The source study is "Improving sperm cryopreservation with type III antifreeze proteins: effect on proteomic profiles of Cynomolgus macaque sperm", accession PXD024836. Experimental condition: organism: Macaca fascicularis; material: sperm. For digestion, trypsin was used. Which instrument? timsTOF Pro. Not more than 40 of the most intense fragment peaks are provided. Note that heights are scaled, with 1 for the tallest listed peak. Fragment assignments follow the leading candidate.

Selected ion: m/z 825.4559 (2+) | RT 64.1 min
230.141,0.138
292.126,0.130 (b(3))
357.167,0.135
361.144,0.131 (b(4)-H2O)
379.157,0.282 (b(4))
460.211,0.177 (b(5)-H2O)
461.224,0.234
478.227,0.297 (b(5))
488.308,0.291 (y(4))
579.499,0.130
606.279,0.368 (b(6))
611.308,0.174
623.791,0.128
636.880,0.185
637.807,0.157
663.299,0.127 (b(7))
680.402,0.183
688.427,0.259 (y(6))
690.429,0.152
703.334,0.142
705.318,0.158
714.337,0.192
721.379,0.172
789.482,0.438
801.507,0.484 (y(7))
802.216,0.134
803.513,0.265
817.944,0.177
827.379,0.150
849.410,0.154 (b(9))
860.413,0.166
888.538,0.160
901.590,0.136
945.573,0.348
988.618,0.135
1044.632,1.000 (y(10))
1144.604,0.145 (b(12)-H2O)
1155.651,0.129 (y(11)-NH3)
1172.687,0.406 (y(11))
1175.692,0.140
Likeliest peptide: YGASVQGSVLSLSLLR
Confidence: 90%
Could also be: none close
Calculated mass: 1648.9148 Da; Intensity explained: 49%